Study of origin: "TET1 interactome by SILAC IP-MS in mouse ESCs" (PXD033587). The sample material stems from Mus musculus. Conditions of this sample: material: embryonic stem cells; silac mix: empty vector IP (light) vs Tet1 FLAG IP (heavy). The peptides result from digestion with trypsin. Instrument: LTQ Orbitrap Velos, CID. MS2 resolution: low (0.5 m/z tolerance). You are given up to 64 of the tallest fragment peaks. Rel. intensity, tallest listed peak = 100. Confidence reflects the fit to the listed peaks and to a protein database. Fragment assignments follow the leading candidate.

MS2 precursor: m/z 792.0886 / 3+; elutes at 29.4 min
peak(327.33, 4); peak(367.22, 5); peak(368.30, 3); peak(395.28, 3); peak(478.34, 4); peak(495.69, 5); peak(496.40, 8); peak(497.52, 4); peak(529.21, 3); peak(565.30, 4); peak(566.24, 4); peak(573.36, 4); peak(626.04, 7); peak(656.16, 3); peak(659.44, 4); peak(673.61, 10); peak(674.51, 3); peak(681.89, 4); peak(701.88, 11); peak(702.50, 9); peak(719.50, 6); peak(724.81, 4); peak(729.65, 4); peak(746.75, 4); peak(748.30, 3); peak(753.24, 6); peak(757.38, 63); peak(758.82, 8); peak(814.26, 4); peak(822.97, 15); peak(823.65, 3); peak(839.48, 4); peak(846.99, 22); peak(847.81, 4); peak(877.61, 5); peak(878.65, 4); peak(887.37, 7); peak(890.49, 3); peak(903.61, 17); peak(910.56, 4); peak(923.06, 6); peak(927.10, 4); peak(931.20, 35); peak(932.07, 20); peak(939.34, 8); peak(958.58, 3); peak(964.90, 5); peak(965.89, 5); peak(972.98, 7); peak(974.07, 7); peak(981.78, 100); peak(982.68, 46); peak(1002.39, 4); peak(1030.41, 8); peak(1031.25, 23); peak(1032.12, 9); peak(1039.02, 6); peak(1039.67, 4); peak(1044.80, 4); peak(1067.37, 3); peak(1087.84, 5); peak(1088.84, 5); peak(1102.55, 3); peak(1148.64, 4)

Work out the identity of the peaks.
1102.55 (y9+) | 673.61 (y11++ +QD) | 701.88 (y12++ +G) | 822.97 (y14++ +EL) | 931.20 (y16++ +SE) | 981.78 (y17++ +T) | 1031.25 (y18++ +V) | 757.38 (b14++)

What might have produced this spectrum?
EAIVTSEELGQDLEHVEVLQK[Label:13C(6)15N(2)]
Probability: 0.99

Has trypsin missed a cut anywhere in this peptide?
Missed sites: 0.

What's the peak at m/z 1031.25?
m/z 1031.25 corresponds to y18++, i.e. the last 18 residues (VTSEELGQDLEHVEVLQK), charge 2+.

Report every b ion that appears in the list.
b14.

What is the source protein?
Spectrin alpha chain, non-erythrocytic 1 (Sptan1, P16546), residues 169 to 189.